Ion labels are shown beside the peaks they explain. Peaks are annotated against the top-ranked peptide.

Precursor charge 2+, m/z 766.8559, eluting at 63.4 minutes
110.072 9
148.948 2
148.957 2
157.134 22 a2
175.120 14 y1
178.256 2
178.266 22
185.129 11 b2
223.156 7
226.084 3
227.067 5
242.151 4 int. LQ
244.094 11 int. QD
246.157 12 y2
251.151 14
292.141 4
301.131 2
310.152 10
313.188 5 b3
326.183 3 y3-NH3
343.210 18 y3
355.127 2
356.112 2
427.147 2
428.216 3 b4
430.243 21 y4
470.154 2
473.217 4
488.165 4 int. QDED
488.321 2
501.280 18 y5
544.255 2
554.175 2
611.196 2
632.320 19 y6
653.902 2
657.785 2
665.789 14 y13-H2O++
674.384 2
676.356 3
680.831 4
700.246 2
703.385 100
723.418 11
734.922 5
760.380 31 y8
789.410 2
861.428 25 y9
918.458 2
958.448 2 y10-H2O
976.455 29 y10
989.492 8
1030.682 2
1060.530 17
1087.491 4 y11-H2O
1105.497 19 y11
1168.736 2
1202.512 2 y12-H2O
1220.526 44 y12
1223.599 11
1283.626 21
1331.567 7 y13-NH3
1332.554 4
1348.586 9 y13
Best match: ALQDEDTGAMASPAR
Assignment confidence: 0.99
PTMs: none; Precursor error: +2.3 ppm; Bonds covered: 12 of 14; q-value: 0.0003; Protein match: NACHT C-terminal Alpha/Beta 2 domain-containing protein (RHE_PD00010, Q8KKT7)

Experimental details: Origin (species): Rhizobium etli CFN 42. Conditions of this sample: strain: CFN42; material: bacteroids from root nodules; setting: symbiosis with Phaseolus vulgaris; time: 18 days post-inoculation. Proteins were subjected to digestion with trypsin. Fragmentation was carried out by HCD, with LTQ as the instrument.